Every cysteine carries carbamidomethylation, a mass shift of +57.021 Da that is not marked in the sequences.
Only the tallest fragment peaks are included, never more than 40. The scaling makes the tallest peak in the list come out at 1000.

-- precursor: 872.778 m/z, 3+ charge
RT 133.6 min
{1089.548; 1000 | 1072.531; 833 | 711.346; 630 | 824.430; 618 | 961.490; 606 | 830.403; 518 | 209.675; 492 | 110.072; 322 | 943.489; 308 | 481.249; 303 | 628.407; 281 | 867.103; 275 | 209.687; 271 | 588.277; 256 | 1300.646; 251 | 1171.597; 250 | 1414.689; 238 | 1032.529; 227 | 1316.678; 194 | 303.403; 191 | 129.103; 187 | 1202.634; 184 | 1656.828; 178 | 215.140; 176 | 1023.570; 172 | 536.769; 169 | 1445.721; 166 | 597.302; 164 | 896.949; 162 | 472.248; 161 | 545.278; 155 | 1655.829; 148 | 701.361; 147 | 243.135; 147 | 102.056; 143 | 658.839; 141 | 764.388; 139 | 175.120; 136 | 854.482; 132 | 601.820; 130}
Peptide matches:
* RSQTDLELEVENLGAHLNAYTSR, secure
Formula: C110H178N34O40 | Calculated monoisotopic mass: 2615.2940 Da | Bonds covered: 15 of 22 | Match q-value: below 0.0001 | Source protein: Mitochondrial-processing peptidase subunit beta (UQCR-C1, Q9VFF0) | Protein positions: 97-119 | Organism: Drosophila melanogaster | Neutral mass: 2615.312 Da | Residues the ladder does not order: R1-D5, A19-S22
Identified fragments:
immonium E 102.056
immonium H 110.072
y1 175.120
LE-CO internal 215.140
LE internal 243.135
b8 2+ 472.248
y8 2+ 481.249
b9 2+ 536.769
y10 2+ 545.278
b5 588.277
y5 597.302
y11 2+ 601.820
y12 2+ 658.839
b6 701.361
y6 711.346
b13 2+ 764.388
y7 824.430
b7 830.403
precursor-NH3 3+ 867.103
b16 2+ 896.949
b8 943.489
y8 961.490
y9 1032.529
b9 1072.531
y10 1089.548
b10 1171.597
y11 1202.634
b11 1300.646
y12 1316.678
b12 1414.689
y13 1445.721
b15 1655.829
b15 M+1 1656.828

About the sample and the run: Sample from Drosophila melanogaster. The protein sample was treated with trypsin for digestion. The fragments were produced by HCD.